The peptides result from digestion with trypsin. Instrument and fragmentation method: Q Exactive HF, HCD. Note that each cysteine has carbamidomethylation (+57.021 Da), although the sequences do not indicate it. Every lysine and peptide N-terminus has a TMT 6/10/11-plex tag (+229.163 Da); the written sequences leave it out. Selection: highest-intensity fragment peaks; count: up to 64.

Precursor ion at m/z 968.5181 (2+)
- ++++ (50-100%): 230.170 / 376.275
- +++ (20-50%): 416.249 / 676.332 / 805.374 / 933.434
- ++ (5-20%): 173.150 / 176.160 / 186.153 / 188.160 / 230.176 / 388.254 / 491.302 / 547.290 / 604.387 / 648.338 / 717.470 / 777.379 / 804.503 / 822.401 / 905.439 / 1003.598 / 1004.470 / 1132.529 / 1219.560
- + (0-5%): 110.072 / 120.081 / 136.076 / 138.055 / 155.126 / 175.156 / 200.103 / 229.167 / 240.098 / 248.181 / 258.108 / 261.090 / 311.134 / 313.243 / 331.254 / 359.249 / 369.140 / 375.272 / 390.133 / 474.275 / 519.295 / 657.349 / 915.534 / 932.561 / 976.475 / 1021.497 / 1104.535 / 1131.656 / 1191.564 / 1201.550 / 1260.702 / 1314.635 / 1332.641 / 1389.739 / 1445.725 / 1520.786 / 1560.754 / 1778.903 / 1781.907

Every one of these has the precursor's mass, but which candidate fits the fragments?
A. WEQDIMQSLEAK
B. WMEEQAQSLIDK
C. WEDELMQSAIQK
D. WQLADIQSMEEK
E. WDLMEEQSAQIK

B, which is WMEEQAQSLIDK. The number of matched b and y ions is 4 for A, 22 for B, 4 for C, 5 for D and 4 for E.

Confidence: 0.99
Fragment ions: 230.170 -> tag ion, 376.275 -> y1+, 416.249 -> b1+, 933.434 -> b5+, 676.332 -> b3+, 805.374 -> b4+, 491.302 -> y2+, 547.290 -> b2+, 388.254 -> a1+, 1004.470 -> b6+, 604.387 -> y3+, 804.503 -> y5+, 1132.529 -> b7+, 648.338 -> a3+, 905.439 -> a5+, 1219.560 -> b8+, 777.379 -> a4+, 1003.598 -> y7+, 717.470 -> y4+, 1201.550 -> b8-H2O+, 519.295 -> a2+, 932.561 -> y6+, 1560.754 -> b11+, 915.534 -> y6-NH3+, 1314.635 -> b9-H2O+, 976.475 -> a6+, 1104.535 -> a7+, 1520.786 -> y11+, 1332.641 -> b9+, 261.090 -> ME internal, 1260.702 -> y9+, 1131.656 -> y8+, 359.249 -> y1-NH3+, 1389.739 -> y10+, 240.098 -> EQ-H2O internal, 258.108 -> EQ internal, 1191.564 -> a8+, 200.103 -> QA internal, 1445.725 -> b10+, 390.133 -> MEE internal, 474.275 -> y2-NH3+